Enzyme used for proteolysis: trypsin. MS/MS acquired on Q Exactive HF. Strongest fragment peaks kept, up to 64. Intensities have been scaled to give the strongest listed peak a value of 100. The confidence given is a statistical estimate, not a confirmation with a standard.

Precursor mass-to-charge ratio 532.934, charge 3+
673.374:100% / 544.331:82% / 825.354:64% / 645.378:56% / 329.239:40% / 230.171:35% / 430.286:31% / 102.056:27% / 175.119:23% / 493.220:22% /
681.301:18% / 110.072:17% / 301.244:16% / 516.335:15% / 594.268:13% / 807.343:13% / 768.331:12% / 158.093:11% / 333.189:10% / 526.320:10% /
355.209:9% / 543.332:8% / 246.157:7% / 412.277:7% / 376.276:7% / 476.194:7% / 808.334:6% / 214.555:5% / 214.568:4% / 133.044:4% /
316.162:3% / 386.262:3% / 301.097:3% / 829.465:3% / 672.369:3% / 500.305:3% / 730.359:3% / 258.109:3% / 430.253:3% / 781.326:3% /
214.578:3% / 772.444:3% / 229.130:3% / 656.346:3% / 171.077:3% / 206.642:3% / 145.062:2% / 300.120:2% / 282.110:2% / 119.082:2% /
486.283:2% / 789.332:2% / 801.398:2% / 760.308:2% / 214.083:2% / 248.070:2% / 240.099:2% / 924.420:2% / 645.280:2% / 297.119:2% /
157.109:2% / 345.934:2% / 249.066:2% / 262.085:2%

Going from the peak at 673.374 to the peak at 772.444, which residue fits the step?
It works out to 99.070, which fits valine (V) (residue mass 99.068).

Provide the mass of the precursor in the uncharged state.
Taking the proton mass 1.00728 off the m/z and then multiplying by 3 gives 1595.780 Da.

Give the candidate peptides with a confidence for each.
(tmt)-VTNEVGSSTC(cam)SAR (very high, 99%)

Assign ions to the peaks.
immonium E 102.056; immonium C(cam) 133.044; internal-GS 145.062; y1-H2O 157.109; y1-NH3 158.093; y1 175.119; y2-NH3 229.130; intact tag 230.171; y2 246.157; internal-C(cam)S 248.070; internal-TC(cam) 262.085; a1 301.244; y3-NH3 316.162; b1 329.239; y3 333.189; b2-H2O 412.277; b2 430.286; y4-NH3 476.194; y4 493.220; a3 516.335; b3-H2O 526.320; b3 544.331; y5 594.268; a4 645.378; b4-NH3 656.346; b4 673.374; y6 681.301; y7 768.331; b5 772.444; y8-H2O 807.343; y8-NH3 808.334; y8 825.354; b6 829.465; y9 924.420

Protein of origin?
Titin (Ttn, A2ASS6), residues 5355 to 5367.